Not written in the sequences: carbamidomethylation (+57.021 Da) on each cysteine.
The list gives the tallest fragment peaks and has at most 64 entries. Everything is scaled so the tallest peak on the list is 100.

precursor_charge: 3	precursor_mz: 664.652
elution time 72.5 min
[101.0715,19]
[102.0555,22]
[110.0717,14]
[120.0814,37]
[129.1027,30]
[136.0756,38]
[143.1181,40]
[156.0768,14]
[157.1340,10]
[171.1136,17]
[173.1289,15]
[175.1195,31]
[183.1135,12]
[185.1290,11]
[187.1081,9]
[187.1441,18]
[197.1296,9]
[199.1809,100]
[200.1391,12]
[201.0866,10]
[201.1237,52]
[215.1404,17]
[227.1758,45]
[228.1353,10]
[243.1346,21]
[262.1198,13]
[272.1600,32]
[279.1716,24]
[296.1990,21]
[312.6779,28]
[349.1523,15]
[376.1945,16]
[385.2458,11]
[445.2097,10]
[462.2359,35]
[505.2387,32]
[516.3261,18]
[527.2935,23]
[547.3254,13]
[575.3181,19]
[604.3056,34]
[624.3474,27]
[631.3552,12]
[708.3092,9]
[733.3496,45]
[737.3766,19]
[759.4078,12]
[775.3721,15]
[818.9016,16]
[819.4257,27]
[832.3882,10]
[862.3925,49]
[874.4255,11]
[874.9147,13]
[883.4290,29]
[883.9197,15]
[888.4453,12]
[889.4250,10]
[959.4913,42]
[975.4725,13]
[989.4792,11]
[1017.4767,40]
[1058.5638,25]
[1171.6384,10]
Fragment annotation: y(1) +R = 175.1195, y(3) +NS = 376.1945, y(4) +E = 505.2387, y(5) +V = 604.3056, y(6) +E = 733.3496, y(7) +E = 862.3925, y(8) +L = 975.4725, b(6) = 775.3721, b(7) +G = 832.3882, b(8) +G = 889.4250, b(8)(2+) = 445.2097, b(9) +Q = 1017.4767, a(2) = 201.1237, a(9) = 989.4792, int(FGG) = 262.1198, imm. Q = 101.0715, imm. E = 102.0555, imm. F = 120.0814
Proposed sequence: DLNREFGGQLEEVENSR
Probability correct: 99%
Modified residues: none | Cleavages seen: 10 of 16 | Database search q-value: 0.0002 | Observed mass: 1990.934 Da

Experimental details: This one is from Marchantia polymorpha. The peptides result from digestion with trypsin. Fragment spectra were generated by HCD and measured on Q Exactive.